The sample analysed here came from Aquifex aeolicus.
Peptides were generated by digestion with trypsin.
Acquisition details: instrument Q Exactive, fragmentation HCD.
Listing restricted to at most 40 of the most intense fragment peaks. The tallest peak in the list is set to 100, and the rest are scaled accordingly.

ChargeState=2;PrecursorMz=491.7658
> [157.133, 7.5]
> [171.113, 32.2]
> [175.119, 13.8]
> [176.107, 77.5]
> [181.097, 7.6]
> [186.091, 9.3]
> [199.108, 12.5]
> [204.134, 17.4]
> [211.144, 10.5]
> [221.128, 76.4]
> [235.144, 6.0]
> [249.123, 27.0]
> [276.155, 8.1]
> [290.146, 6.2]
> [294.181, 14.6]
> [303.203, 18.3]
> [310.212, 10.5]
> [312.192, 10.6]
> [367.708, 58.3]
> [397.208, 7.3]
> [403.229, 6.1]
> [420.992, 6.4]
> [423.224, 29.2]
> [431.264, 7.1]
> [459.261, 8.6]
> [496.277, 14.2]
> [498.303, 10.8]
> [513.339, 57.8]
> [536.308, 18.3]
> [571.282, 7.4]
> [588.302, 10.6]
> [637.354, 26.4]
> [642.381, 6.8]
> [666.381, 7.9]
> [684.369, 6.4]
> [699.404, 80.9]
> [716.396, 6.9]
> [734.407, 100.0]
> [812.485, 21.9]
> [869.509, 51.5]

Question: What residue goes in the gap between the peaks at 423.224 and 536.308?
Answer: That is a gap of 113.084, so it matches leucine or isoleucine (L/I) (residue mass 113.084).

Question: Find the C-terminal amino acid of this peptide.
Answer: Lysine, written K.

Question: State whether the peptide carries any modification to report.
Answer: The answer is no.

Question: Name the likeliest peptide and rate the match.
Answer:
* FTPTIFEK | 99%

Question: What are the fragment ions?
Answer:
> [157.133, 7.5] ?
> [171.113, 32.2] ?
> [175.119, 13.8] ?
> [176.107, 77.5] ?
> [181.097, 7.6] ?
> [186.091, 9.3] ?
> [199.108, 12.5] ?
> [204.134, 17.4] ?
> [211.144, 10.5] ?
> [221.128, 76.4] a(2)
> [235.144, 6.0] ?
> [249.123, 27.0] b(2)
> [276.155, 8.1] y(2)
> [290.146, 6.2] ?
> [294.181, 14.6] int(PTI-H2O)
> [303.203, 18.3] ?
> [310.212, 10.5] ?
> [312.192, 10.6] int(PTI)
> [367.708, 58.3] y(6)²⁺
> [397.208, 7.3] ?
> [403.229, 6.1] ?
> [420.992, 6.4] ?
> [423.224, 29.2] y(3)
> [431.264, 7.1] ?
> [459.261, 8.6] int(PTIF)
> [496.277, 14.2] ?
> [498.303, 10.8] ?
> [513.339, 57.8] ?
> [536.308, 18.3] y(4)
> [571.282, 7.4] ?
> [588.302, 10.6] int(PTIFE)
> [637.354, 26.4] y(5)
> [642.381, 6.8] ?
> [666.381, 7.9] ?
> [684.369, 6.4] ?
> [699.404, 80.9] ?
> [716.396, 6.9] y(6)-H2O
> [734.407, 100.0] y(6)
> [812.485, 21.9] ?
> [869.509, 51.5] ?

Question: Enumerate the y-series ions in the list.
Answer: y2, y3, y4, y5 and y6.